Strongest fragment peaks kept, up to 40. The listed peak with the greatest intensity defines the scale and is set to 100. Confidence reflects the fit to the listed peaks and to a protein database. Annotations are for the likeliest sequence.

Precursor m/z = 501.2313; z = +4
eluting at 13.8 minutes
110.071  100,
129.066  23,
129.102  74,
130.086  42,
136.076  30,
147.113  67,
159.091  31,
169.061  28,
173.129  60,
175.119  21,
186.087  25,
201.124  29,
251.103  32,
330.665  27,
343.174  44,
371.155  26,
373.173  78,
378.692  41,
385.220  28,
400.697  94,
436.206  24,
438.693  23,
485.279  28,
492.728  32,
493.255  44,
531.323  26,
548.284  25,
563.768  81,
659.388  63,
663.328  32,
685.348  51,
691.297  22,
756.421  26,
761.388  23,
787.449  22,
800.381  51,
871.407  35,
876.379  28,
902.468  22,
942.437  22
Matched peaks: 147.113 y1; 548.284 y4; 685.348 y5; 343.174 y5^2; 378.692 y6^2; 871.407 y7; 436.206 y7^2; 942.437 y8; 563.768 y10^2; 186.087 b2; 373.173 b7^2; 876.379 b8; 438.693 b8^2; 129.102 y1-18; 130.086 y1-17; 169.061 b2-17; 371.155 internal-PSAN(deam); 110.071 imm. H; 159.091 imm. W
Candidate: GQHEVHGMPSAN(deam)AHNTWK
Match confidence: firm, 99%
PTMs: deamidation on N12
Chemical formula: C85H124N28O27S
Calculated monoisotopic mass: 2000.8911 Da
Intensity explained: 53%
Cleavages seen: 9 of 17
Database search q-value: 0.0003
Taxon: Mus musculus
Order not shown by the fragments: G1-Q2, H3-G7, P9-S10, N15-W17

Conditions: Sample source (organism): Mus musculus. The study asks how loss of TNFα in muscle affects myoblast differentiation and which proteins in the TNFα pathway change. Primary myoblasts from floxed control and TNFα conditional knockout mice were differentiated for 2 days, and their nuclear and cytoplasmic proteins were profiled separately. Conditions of this sample: material: primary myoblasts; genotype: floxed control (Tnf flox); time: 2 days differentiation; extract: nuclear protein fraction. Proteolysis: trypsin. How were the spectra acquired? On Orbitrap Exploris 480, using HCD.